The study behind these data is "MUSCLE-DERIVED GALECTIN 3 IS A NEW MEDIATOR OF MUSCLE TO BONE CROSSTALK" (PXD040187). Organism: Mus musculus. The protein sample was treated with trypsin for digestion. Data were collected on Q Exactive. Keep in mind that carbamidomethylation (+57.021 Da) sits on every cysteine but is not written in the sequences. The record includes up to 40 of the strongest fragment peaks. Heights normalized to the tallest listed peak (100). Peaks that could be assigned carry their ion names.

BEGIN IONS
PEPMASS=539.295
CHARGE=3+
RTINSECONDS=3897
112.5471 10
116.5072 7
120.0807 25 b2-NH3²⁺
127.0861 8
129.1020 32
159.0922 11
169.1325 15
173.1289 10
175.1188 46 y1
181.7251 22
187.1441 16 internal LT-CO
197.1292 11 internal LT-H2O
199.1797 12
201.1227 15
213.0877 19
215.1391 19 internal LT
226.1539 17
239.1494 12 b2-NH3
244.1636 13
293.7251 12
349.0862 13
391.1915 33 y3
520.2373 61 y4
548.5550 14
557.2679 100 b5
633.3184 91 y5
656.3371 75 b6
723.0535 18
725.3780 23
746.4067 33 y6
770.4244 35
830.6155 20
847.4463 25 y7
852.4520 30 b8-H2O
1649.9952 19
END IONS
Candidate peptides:
- VREGDVLTLLESER (confidence 0.99)
Modified residues: none
Chemical formula: C68H118N20O25
Share of listed intensity explained: 63%
Bonds covered: 8 of 13
Neutral mass: 1614.863 Da
Specificity: one end was not made by the enzyme
Order taken from the database: V1-D5, S12-E13